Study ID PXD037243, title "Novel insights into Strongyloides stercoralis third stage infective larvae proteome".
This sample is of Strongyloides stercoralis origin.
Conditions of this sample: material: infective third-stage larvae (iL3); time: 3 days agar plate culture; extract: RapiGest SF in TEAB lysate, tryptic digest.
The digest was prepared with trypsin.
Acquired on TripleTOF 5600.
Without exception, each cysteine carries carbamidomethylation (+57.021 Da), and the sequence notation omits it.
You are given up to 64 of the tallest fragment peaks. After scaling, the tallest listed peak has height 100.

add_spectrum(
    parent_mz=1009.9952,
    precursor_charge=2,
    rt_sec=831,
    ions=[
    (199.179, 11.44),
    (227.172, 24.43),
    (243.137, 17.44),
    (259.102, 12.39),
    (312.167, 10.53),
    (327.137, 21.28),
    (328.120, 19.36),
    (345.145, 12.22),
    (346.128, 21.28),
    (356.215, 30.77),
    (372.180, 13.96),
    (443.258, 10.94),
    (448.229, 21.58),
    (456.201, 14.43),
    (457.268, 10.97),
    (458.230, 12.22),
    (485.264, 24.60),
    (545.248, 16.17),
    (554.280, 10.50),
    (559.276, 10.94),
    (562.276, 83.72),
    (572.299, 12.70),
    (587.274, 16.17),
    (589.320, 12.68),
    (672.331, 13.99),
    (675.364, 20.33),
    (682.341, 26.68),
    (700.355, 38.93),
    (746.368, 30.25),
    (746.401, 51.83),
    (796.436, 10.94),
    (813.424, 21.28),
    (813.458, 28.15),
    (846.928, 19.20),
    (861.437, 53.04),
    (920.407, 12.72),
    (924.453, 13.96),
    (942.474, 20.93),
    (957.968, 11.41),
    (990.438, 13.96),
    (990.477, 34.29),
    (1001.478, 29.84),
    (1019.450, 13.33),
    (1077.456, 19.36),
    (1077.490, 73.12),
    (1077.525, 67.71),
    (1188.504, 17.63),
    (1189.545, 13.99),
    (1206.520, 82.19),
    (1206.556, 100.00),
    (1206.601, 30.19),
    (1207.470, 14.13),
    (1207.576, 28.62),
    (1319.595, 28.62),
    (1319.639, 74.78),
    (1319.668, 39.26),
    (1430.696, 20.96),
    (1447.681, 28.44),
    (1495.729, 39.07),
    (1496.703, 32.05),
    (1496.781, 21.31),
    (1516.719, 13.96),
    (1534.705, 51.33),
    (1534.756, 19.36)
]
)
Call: LLEESQIESEDAINCLR
Conf.: 0.99
Modified residues: only the fixed ones; Formula: C83H139N23O33S; Calculated monoisotopic mass: 2017.9626 Da; Backbone bonds with an ion: 13 of 16; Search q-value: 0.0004; Observed mass: 2017.976 Da; Order taken from the database: C15-R17
Assignments: a2 at 199.179, b2 at 227.172, int. LE at 243.137, b3 at 356.215, int. LEE at 372.180, y3 at 448.229, a4 at 457.268, b4 at 485.264, y4-NH3 at 545.248, b5-H2O at 554.280, y4 at 562.276, b5 at 572.299, y5 at 675.364, b6-H2O at 682.341, b6 at 700.355, y6 at 746.401, b7 at 813.424, y7 at 861.437, b8-H2O at 924.453, b8 at 942.474, y8 at 990.477, parent-NH3++ at 1001.478, y9 at 1077.490, y10 at 1206.556, y11 at 1319.639, y12 at 1447.681, y13-H2O at 1516.719, y13 at 1534.705